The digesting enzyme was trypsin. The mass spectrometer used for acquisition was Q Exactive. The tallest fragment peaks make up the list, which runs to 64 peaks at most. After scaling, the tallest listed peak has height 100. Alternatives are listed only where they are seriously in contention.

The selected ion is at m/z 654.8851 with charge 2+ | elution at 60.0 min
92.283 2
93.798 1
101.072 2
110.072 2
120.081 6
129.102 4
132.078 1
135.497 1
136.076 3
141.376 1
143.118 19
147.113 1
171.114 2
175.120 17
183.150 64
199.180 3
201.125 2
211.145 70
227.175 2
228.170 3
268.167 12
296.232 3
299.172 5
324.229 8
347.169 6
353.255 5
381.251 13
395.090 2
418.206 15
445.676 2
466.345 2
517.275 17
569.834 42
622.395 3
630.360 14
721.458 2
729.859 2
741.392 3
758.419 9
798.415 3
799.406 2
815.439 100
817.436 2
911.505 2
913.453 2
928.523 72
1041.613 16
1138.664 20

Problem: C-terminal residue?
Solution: Arginine [R].

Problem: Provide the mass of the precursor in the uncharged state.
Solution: In daltons, 1307.756, from (m/z − 1.00728) × 2.

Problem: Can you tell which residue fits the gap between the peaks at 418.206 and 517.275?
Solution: A residue mass of 99.068, that of valine (V), matches the observed gap of 99.069.

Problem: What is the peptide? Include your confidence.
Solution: GIPLIGQLVAGDR
Probability: 0.99

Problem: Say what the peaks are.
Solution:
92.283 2 unknown
93.798 1 unknown
101.072 2 Imm-Q
110.072 2 unknown
120.081 6 unknown
129.102 4 unknown
132.078 1 unknown
135.497 1 unknown
136.076 3 unknown
141.376 1 unknown
143.118 19 a2
147.113 1 unknown
171.114 2 b2
175.120 17 y1
183.150 64 IP-CO internal
199.180 3 LI-CO internal
201.125 2 unknown
211.145 70 IP internal
227.175 2 LI internal
228.170 3 unknown
268.167 12 b3
296.232 3 unknown
299.172 5 IGQ internal
324.229 8 IPL internal
347.169 6 y3
353.255 5 a4
381.251 13 b4
395.090 2 unknown
418.206 15 y4
445.676 2 unknown
466.345 2 unknown
517.275 17 y5
569.834 42 y11²⁺
622.395 3 PLIGQL internal
630.360 14 y6
721.458 2 unknown
729.859 2 unknown
741.392 3 y7-NH3
758.419 9 y7
798.415 3 y8-NH3
799.406 2 unknown
815.439 100 y8
817.436 2 unknown
911.505 2 y9-NH3
913.453 2 unknown
928.523 72 y9
1041.613 16 y10
1138.664 20 y11

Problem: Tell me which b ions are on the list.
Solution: b2, b3 and b4.

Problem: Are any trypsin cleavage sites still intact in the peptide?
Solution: None present.

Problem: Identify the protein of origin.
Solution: 2-methoxy-6-polyprenyl-1,4-benzoquinol methylase, mitochondrial (COQ5, A0A4E9DJC1, Gibberella zeae), residues 315 to 327.

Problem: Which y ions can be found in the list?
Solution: y1, y3, y4, y5, y6, y7, y8, y9, y10 and y11.